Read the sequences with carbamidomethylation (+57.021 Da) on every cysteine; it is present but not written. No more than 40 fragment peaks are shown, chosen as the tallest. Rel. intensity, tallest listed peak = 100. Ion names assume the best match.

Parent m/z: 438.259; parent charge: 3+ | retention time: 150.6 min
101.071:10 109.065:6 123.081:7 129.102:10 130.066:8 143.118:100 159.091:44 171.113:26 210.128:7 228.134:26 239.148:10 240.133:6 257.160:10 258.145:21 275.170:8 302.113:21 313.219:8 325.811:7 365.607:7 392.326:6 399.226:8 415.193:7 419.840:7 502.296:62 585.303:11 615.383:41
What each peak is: 275.170: y2 +QK, 502.296: y5 +GGL, 615.383: y6 +L, 171.113: b2 +GL, 399.226: b4 +LD, 585.303: b5 +W, 129.102: y1-H2O, 257.160: y2-H2O, 258.145: y2-NH3, 143.118: a2, 228.134: int LGG, 302.113: int DW, 101.071: imm. Q, 159.091: imm. W
Candidate: GLLDWILGGLQK, 50%; GLLDWIIGGLQK, 50%
The sequence fits with Ile and with Leu.
Precursor neutral mass: 1311.755 Da

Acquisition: Origin (species): Glycine max. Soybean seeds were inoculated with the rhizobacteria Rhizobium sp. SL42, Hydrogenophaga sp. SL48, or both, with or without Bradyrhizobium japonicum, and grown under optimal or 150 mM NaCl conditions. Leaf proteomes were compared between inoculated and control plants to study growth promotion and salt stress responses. Experimental condition: material: leaf; setting: growth chamber, vermiculite; time: 28 days after planting. Proteins were proteolysed with trypsin. The measurements were made on Q Exactive HF.